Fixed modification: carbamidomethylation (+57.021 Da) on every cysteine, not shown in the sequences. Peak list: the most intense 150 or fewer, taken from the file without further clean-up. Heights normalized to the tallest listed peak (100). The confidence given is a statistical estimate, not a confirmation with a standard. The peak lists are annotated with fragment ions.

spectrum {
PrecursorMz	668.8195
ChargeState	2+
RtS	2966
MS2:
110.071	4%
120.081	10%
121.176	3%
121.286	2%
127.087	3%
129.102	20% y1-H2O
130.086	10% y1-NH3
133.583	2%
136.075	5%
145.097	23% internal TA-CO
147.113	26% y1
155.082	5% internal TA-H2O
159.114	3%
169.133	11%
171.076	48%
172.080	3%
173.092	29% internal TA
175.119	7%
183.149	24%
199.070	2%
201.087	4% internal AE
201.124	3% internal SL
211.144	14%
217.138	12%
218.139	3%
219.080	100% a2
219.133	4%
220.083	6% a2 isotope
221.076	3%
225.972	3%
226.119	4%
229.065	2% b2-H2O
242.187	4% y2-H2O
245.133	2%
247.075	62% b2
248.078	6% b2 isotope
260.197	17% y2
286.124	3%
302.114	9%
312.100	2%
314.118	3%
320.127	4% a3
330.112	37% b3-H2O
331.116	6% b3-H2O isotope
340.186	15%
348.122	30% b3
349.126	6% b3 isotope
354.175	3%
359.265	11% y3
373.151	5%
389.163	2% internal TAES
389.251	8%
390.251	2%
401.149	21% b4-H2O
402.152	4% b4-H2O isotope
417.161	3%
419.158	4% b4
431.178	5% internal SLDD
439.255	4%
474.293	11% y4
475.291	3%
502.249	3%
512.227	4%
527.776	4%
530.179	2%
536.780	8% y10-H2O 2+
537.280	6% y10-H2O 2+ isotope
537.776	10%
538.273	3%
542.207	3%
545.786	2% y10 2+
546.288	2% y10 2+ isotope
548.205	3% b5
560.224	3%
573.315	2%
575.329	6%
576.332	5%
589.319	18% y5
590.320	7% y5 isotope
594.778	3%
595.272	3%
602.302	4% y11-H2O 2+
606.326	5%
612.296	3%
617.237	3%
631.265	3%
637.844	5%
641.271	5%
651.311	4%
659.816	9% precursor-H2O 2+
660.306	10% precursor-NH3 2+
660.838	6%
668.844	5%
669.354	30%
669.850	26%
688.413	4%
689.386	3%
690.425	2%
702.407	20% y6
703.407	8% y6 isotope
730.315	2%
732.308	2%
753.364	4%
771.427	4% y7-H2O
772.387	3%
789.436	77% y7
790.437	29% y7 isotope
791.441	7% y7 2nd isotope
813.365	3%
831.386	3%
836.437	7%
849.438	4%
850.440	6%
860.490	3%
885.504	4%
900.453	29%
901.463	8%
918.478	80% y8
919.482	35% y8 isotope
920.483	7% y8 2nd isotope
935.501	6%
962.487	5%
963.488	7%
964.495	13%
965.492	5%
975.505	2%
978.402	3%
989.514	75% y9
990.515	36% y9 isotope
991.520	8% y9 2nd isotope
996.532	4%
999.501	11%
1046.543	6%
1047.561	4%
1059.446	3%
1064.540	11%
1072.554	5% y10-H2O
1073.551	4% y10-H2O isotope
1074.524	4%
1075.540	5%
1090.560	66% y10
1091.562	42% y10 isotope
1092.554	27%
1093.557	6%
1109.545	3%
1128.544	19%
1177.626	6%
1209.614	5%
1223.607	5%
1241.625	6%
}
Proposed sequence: DMTAESLDDVLK (99%)
Monoisotopic mass: 1335.6228 Da
Precursor mass error: +1.2 ppm
Explained intensity: 62%
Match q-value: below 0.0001
Precursor neutral mass: 1335.624 Da
Residues whose order the peaks leave open: D1-M2
Further peaks fit a co-eluting peptide: LMQNCLWTLR [z=2] - y1 at 175.119 | b2 at 245.133 | y3 at 389.251 | y4 at 575.329 | y5 at 688.413 | y7 at 962.487

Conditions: The analysed material came from Scophthalmus maximus. Experimental condition: material: liver lipid droplets; time: 48 hours post-injection; treatment: PBS injection (control). Digested with trypsin. These are HCD spectra acquired on Q Exactive HF.